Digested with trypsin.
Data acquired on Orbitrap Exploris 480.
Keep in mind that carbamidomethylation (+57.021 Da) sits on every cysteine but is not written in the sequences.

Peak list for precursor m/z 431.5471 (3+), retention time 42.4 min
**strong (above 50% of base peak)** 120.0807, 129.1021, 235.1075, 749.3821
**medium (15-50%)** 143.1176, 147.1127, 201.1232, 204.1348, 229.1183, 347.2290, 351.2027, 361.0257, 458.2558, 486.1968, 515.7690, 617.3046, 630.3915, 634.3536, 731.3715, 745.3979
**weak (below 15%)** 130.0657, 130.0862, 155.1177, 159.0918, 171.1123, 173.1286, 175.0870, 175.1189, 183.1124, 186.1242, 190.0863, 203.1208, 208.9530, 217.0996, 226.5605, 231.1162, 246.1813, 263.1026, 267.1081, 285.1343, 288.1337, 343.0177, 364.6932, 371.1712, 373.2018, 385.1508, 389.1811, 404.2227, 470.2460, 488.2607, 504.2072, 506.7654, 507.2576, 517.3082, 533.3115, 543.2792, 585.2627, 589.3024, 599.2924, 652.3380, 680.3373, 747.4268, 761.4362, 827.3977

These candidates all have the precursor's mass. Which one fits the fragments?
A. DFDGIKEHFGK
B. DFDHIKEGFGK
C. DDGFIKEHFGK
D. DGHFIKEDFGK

Best fit: A
The b and y ion matches total 11 for A, 7 for B, 8 for C and 5 for D.

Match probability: 99%
Labelled peaks:
120.08,imm. F
129.10,y1-H2O
130.09,y1-NH3
147.11,y1
186.12,y2-H2O
204.13,y2
235.11,a2
263.10,b2
351.20,y3
364.69,y6-NH3++
373.20,y6++
458.26,y8++
488.26,y4
506.77,y9-H2O++
507.26,y9-NH3++
515.77,y9++
589.30,y10++
599.29,y5-H2O
617.30,y5
745.40,y6